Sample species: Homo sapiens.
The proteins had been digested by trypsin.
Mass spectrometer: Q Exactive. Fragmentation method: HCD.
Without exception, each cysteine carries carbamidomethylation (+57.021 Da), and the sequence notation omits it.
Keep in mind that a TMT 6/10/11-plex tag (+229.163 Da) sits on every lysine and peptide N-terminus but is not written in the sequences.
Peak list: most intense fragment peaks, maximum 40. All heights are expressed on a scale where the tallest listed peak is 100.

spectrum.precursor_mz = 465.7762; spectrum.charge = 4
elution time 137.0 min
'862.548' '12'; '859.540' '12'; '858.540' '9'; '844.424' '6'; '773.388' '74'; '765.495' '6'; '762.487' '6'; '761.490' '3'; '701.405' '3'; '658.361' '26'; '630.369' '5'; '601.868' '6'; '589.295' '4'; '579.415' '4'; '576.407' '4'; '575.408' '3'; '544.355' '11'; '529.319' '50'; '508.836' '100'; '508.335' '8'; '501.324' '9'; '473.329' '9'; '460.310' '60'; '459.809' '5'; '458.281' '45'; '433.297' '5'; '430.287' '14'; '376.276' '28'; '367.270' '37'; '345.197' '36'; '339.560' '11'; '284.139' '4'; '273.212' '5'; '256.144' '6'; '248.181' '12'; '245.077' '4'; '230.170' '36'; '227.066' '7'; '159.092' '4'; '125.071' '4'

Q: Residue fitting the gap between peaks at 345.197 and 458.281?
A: The gap is 113.084, which matches leucine or isoleucine (L/I), residue mass 113.084.

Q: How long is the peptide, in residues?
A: Length: 10 residues.

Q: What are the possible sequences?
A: DLAEDAPWKK (0.99)

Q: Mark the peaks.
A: 508.836 -> y4^2, 773.388 -> b5, 460.310 -> y3^2, 529.319 -> b3, 458.281 -> b2, 367.270 -> y2^2, 345.197 -> b1, 230.170 -> whole tag, 376.276 -> y1, 658.361 -> b4, 430.287 -> a2, 339.560 -> y4^3, 544.355 -> y5^2, 501.324 -> a3, 227.066 -> int ED-H2O, 844.424 -> b6, 601.868 -> y6^2, 256.144 -> int PW-CO, 630.369 -> a4, 245.077 -> int ED, 159.092 -> imm W, 284.139 -> int PW

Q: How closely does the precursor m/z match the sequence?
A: Expected m/z 465.7763; deviation -0.2 ppm.

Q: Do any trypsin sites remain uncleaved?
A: 1, C-terminal to K9.

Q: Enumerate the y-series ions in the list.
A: y1, y2, y3, y4, y5 and y6.

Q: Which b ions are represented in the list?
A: b1, b2, b3, b4, b5 and b6.